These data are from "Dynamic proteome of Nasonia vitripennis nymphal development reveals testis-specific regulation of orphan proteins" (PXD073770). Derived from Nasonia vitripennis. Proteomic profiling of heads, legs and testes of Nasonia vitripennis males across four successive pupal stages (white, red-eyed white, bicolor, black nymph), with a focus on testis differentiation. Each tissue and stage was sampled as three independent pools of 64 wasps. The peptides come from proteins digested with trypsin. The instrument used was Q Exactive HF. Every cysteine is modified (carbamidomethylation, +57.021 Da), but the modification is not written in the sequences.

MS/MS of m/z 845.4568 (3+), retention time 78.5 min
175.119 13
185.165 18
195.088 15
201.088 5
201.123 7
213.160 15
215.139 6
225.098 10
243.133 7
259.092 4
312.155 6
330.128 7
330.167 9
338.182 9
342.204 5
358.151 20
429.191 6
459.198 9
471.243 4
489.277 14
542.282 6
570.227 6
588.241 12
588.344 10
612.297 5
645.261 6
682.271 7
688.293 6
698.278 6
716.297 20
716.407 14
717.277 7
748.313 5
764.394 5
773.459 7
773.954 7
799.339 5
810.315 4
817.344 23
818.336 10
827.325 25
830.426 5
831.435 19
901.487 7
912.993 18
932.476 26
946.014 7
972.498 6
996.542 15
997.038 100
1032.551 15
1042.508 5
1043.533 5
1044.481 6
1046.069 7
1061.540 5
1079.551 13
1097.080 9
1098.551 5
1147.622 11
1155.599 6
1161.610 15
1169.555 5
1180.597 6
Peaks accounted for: y19^2 997.038, y17^2 912.993, a2 185.165, y22^2 1161.610, b2 213.160, y20^2 1032.551, y1 175.119, y21^2 1097.080, int. ISE 330.167, int. EEA 330.128, int. ISE-H2O 312.155, b5 542.282, b3 342.204, b4 471.243
Call: VIEEAPAPGISEELRVELGEAAVR (prob. 90%)
Mods: none; Theoretical neutral mass: 2533.3388 Da; Precursor mass error: +3.9 ppm; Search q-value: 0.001; Precursor neutral mass: 2533.349 Da